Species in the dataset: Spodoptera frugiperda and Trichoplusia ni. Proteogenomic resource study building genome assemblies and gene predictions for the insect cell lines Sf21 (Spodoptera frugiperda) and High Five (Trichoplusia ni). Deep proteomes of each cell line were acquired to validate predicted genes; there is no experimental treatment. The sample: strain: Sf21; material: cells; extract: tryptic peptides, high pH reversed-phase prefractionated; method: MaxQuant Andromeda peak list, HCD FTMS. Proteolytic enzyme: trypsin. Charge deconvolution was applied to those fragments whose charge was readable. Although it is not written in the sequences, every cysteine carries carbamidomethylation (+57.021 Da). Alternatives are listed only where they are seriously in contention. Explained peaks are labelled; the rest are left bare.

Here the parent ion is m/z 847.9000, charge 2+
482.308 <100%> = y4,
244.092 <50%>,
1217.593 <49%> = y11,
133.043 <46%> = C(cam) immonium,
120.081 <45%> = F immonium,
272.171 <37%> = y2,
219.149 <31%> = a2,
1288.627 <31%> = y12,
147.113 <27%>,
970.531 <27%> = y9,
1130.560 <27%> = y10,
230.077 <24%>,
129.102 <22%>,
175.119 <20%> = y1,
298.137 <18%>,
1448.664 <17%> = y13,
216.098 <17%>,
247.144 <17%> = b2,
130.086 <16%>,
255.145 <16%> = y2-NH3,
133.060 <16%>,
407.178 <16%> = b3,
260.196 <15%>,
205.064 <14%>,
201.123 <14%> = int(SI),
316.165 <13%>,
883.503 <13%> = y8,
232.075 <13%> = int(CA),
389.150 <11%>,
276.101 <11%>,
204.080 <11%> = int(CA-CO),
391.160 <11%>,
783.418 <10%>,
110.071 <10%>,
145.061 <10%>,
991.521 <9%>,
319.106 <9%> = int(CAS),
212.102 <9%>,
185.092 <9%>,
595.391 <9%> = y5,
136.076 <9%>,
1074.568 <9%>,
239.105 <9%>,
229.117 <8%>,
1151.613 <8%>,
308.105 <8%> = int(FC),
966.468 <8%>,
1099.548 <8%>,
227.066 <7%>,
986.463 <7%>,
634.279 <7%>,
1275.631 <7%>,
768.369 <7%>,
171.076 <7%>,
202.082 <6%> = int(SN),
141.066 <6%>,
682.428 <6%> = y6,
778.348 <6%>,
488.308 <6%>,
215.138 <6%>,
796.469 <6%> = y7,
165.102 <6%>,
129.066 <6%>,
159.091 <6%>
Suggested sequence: VFCASCSSNSIPLPR 99%
Modifications: only the fixed ones
Intensity explained: 55%
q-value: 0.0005
Measured neutral mass: 1693.785 Da
Order not shown by the fragments: V1-F2, P12-L13